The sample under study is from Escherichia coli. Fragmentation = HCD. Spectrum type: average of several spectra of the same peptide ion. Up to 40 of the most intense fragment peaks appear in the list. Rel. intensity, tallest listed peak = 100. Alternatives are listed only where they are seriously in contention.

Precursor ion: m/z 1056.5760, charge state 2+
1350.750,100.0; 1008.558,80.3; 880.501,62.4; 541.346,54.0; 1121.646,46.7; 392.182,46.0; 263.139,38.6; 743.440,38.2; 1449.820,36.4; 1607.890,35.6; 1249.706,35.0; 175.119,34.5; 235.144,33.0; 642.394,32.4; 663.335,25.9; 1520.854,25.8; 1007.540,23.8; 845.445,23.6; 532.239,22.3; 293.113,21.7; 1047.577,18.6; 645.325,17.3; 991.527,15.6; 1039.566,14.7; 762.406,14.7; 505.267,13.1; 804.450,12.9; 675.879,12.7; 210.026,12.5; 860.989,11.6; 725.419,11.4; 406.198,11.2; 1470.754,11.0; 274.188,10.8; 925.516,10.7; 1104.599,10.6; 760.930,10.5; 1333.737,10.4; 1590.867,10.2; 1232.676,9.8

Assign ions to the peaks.
175.119 is y1 | 235.144 is a2 | 263.139 is b2 | 274.188 is y2 | 293.113 is int YE | 392.182 is b3 | 406.198 is int YEL | 505.267 is b4 | 541.346 is y5 | 642.394 is y6 | 645.325 is b6-H2O | 663.335 is b6 | 675.879 is y12++ | 725.419 is y13++ | 743.440 is y7 | 760.930 is y14++ | 762.406 is b7 | 804.450 is y15++ | 845.445 is b8-H2O | 860.989 is y16++ | 880.501 is y8 | 925.516 is y17++ | 1008.558 is y9 | 1047.577 is p-H2O++ | 1104.599 is b10 | 1121.646 is y10 | 1249.706 is y11 | 1333.737 is y12-NH3 | 1350.750 is y12 | 1449.820 is y13 | 1470.754 is b13 | 1520.854 is y14 | 1590.867 is y15-NH3 | 1607.890 is y15

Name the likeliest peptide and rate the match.
1. VYELSAVTQIQHTTPAVVR: 0.99

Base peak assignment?
m/z 1350.750 represents y12, namely the last 12 residues (TQIQHTTPAVVR), charge 1+.

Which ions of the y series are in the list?
y1, y2, y5, y6, y7, y8, y9, y10, y11, y12, y13, y14, y15, y16 and y17.

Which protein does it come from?
Gamma-glutamylputrescine oxidoreductase (puuB, P37906), residues 201 to 219.